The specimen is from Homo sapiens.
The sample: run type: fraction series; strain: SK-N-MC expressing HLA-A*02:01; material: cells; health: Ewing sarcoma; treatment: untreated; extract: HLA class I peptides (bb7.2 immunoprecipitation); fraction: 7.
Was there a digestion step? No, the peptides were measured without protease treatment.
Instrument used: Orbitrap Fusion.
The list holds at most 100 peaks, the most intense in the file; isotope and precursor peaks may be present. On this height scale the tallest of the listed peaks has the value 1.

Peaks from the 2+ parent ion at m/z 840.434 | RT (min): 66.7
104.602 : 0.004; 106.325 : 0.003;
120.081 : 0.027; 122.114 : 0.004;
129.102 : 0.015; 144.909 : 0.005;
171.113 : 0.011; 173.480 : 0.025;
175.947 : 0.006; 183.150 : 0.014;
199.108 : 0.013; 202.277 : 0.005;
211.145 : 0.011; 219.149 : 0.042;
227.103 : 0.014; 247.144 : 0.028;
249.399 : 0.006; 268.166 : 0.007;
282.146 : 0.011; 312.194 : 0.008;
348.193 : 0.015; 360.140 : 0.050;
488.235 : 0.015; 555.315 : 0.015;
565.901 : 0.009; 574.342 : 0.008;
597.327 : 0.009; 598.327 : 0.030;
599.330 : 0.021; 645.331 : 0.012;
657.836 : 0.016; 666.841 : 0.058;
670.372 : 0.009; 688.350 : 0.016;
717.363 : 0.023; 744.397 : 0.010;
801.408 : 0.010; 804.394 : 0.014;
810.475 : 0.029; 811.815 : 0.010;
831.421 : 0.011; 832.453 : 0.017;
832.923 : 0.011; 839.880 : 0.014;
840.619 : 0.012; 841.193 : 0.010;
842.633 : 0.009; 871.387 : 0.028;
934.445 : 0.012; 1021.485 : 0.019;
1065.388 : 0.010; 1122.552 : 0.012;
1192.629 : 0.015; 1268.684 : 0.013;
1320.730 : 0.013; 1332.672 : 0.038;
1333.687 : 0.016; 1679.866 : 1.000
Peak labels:
- immonium F, 120.081
- a2, 219.149
- b2, 247.144
- int(TPL), 312.194
- b3, 348.193
- y3, 360.140
- y4, 488.235
- int(PLTSM(ox)V), 645.331
- y12-H2O^2, 657.836
- y12^2, 666.841
- y6, 688.350
- y13^2, 717.363
- p-H2O^2, 831.421
- y8, 934.445
- y9, 1021.485
- b11, 1192.629
- b12, 1320.730
- y12, 1332.672
- p, 1679.866
Peptide call: FVTPLTSM(ox)VVTKPED
Conf.: very high, 99%
Formula: C75H122N16O25S
Intensity explained: 75%
Observed mass: 1678.853 Da
Order not shown by the fragments: F1-V2, P4-T6, M8-V9, V10-T11, P13-D15